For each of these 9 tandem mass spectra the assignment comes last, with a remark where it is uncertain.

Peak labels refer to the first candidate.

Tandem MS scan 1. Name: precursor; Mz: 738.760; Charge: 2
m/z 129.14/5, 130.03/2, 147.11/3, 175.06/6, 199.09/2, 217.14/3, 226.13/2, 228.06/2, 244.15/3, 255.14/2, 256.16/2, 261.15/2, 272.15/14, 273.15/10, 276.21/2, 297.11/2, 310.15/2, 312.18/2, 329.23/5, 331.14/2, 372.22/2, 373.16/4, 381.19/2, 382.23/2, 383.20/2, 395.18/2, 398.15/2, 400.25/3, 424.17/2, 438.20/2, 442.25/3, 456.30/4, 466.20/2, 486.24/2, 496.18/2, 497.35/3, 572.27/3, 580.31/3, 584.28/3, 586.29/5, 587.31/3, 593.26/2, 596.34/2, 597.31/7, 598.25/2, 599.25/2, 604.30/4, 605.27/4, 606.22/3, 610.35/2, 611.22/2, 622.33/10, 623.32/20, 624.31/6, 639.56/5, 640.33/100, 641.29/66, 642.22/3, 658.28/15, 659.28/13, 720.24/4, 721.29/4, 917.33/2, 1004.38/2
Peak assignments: none made
Best match: none found

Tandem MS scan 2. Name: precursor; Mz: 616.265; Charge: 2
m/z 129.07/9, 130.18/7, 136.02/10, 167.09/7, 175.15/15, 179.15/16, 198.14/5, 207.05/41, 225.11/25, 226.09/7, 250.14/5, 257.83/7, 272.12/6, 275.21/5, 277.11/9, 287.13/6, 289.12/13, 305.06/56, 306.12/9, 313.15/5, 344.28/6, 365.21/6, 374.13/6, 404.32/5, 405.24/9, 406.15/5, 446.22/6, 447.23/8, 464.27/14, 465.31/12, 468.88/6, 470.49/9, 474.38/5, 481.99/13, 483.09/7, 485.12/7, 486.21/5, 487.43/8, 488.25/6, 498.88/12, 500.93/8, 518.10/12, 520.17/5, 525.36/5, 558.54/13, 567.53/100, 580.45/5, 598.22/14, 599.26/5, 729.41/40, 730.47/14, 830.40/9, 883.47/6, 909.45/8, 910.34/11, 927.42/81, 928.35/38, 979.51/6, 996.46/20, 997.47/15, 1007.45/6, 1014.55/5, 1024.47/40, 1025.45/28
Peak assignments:
- y(1), 175.15
- y(2), 289.12
- y(6), 729.41
- y(6)(2+), 365.21
- y(7), 830.40
- y(8), 927.42
- y(8)(2+), 464.27
- b(2), 305.06
- y(2)-NH3, 272.12
- y(8)-H2O, 909.45
- y(8)-NH3, 910.34
- y(9)-H3PO4, 996.46
- y(9)-H3PO4(2+), 498.88
- b(2)-H3PO4, 207.05
- b(2)-H2O, 287.13
- b(4)-H3PO4, 405.24
- b(4)-H2O, 485.12
- a(2), 277.11
- a(3), 374.13
- prec-H3PO4(2+), 567.53
- y(6) iso1, 730.47
- y(8) iso1, 928.35
- y(9)-H3PO4 iso1, 997.47
Best match: HS[Phospho]PTPQQSNR (very strong)
Molecular formula: C46H75N18O20P; Monoisotopic mass: 1230.5143 Da; Intensity explained: 59%; Taxon: Mus musculus

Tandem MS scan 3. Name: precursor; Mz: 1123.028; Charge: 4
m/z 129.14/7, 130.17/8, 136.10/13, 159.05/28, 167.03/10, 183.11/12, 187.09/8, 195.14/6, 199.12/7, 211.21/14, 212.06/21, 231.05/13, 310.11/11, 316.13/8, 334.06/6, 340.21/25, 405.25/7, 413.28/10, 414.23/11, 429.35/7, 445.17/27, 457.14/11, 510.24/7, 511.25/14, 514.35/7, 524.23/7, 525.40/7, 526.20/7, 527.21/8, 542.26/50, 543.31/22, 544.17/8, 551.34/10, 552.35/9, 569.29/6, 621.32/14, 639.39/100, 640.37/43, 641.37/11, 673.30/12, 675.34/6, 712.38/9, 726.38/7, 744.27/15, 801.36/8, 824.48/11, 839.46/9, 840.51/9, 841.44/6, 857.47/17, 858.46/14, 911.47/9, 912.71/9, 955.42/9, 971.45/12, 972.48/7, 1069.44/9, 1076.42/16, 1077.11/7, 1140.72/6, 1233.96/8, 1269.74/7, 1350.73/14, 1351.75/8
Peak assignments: none made
Best match: unidentified

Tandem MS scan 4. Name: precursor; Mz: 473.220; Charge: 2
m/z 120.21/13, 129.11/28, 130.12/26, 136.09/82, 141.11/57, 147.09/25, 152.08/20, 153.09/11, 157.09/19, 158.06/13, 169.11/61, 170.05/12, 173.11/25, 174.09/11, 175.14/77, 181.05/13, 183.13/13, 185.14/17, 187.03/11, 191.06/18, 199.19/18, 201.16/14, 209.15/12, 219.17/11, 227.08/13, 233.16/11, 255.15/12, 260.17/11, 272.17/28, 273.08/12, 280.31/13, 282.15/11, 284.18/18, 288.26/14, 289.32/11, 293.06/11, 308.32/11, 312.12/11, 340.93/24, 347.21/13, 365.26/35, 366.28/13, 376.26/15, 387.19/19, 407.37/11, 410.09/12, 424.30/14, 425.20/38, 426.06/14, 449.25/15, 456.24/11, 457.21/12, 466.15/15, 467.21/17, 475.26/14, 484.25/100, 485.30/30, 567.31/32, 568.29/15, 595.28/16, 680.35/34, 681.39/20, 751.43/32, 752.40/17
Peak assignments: none made
Best match: not identified

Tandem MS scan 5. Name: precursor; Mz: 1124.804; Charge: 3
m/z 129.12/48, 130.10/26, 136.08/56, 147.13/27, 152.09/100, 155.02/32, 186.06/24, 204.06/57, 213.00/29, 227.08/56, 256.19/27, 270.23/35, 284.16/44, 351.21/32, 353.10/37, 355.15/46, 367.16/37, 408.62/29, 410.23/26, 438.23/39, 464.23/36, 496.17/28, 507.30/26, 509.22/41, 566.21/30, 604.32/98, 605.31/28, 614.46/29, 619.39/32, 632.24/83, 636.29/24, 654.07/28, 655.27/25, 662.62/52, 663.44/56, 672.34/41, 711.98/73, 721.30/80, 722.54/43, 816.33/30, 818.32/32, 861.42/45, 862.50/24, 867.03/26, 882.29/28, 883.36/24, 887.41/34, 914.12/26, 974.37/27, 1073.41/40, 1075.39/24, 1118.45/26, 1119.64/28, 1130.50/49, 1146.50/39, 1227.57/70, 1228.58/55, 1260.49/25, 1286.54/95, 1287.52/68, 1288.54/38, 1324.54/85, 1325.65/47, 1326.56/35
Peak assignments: none made
Best match: no confident match

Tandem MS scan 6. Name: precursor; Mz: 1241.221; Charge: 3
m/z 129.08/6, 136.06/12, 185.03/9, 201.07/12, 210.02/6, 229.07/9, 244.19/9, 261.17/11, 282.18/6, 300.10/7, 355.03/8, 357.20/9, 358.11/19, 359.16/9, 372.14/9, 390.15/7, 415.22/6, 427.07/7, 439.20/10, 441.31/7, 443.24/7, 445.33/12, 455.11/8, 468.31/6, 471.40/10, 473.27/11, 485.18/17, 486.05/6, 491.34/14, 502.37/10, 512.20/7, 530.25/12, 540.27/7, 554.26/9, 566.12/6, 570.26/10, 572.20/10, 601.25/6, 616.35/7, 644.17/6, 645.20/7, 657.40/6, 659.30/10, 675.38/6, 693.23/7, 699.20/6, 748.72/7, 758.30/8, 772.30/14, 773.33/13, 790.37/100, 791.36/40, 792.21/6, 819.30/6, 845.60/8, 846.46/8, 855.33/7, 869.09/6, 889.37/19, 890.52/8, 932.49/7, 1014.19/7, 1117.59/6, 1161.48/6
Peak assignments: none made
Best match: no peptide assigned

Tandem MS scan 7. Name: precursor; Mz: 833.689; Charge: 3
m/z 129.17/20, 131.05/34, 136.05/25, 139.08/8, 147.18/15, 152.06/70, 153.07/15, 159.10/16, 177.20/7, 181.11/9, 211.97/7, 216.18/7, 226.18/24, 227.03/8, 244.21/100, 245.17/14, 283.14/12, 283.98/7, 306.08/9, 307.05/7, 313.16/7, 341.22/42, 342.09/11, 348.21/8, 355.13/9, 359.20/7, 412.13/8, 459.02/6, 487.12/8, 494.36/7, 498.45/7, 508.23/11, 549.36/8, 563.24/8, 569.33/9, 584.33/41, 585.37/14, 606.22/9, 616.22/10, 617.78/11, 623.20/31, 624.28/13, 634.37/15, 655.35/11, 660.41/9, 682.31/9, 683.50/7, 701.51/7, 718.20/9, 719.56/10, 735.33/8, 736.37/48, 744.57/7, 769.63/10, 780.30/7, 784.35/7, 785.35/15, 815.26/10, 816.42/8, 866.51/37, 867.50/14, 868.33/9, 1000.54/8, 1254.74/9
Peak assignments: none made
Best match: unknown

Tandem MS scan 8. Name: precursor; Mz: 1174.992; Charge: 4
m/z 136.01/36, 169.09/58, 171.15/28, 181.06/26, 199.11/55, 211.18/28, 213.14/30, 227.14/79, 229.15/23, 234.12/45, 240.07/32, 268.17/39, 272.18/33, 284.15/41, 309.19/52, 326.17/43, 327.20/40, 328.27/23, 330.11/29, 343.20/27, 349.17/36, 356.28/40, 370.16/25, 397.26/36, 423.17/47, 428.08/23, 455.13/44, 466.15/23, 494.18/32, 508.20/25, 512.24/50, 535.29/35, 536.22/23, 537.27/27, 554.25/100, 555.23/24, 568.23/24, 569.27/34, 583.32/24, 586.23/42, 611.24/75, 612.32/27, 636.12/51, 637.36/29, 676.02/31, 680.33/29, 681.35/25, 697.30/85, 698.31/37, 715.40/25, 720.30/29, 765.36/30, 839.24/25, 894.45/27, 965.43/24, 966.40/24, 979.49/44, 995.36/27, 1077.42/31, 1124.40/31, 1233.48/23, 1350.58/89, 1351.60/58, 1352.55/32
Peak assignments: none made
Best match: unknown

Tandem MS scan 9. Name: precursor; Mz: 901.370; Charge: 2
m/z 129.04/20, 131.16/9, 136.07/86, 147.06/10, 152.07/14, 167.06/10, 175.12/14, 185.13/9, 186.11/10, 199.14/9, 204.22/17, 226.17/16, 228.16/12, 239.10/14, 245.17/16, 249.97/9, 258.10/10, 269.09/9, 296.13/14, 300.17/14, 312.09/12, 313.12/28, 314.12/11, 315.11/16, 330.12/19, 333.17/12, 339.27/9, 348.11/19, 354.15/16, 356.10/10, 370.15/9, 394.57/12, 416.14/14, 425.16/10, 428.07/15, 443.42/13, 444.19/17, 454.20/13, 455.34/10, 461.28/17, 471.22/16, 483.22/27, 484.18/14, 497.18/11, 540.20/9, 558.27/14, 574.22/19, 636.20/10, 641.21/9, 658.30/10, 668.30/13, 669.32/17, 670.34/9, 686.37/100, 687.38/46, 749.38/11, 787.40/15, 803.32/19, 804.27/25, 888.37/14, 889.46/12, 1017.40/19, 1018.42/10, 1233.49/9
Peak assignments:
- y(1), 147.06
- y(2), 204.22
- y(3), 333.17
- y(4), 461.28
- y(7), 686.37
- y(8), 787.40
- y(9), 888.37
- y(10), 1017.40
- y(12), 1233.49
- b(2), 239.10
- b(4), 454.20
- y(1)-H2O, 129.04
- y(2)-H2O, 186.11
- y(4)-NH3, 444.19
- y(7)-NH3, 669.32
- b(3)-H3PO4, 228.16
- b(4)-H3PO4, 356.10
- b(5)-H3PO4, 471.22
- b(6)-H3PO4, 574.22
- y(7)-NH3 iso1, 670.34
- y(7) iso1, 687.38
Best match: S[Phospho]ASQDCIETTPGAQEGK (moderate); else SAS[Phospho]QDCIETTPGAQEGK (very weak)
The fragments leave the site open.
Taxon: Mus musculus

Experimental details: Species sampled: Mus musculus. The mass spectrometer was Orbitrap Fusion Lumos. Fragment m/z values are accurate only to about 0.5.